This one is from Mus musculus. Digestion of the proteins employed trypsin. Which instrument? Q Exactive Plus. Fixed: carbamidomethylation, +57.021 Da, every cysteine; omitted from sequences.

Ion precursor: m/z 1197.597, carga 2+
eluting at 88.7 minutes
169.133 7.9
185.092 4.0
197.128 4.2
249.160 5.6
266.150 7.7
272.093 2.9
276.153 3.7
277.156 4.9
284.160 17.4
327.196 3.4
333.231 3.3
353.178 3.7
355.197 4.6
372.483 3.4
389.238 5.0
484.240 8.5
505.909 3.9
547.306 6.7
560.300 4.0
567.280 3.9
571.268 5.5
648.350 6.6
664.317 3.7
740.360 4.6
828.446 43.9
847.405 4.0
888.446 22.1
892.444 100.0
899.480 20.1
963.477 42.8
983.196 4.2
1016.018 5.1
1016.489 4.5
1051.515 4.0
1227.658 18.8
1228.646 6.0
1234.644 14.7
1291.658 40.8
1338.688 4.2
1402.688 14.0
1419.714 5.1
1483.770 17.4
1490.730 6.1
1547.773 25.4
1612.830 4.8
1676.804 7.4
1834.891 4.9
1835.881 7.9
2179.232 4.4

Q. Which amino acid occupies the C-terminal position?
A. Lysine, i.e. K.

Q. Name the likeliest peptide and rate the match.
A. YLSPVSAEGAQGGTIAPM(ox)TGTIEK
Assignment confidence: very strong, 99%
Competing matches: n/a

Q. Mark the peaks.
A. {"int(PV-CO)": 169.133, "int(SP)": 185.092, "int(PV)": 197.128, "a2": 249.160, "int(SPV-H2O)": 266.150, "y2": 276.153, "b2": 277.156, "int(SPV)": 284.160, "int(PVSA)": 355.197, "y3": 389.238, "int(PVSAE)": 484.240, "y5": 547.306, "b5": 560.300, "y6": 648.350, "y8-CH4SO": 828.446, "b8": 847.405, "y8": 892.444, "y9-CH4SO": 899.480, "y9": 963.477, "y21++": 1016.018, "y13-CH4SO": 1227.658, "y12": 1234.644, "y13": 1291.658, "y14-NH3": 1402.688, "y14": 1419.714, "y16-CH4SO": 1483.770, "y15": 1490.730, "y16": 1547.773, "y17": 1676.804, "y19": 1834.891, "y19 M+1": 1835.881}

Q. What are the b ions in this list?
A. b2, b5 and b8.

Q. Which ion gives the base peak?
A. Peak m/z 892.444 -> y8: the last 8 residues (PMTGTIEK), charge 1+.

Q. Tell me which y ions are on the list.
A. y2, y3, y5, y6, y8, y9, y12, y13, y14, y15, y16, y17, y19 and y21.

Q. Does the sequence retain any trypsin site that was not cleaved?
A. No, none.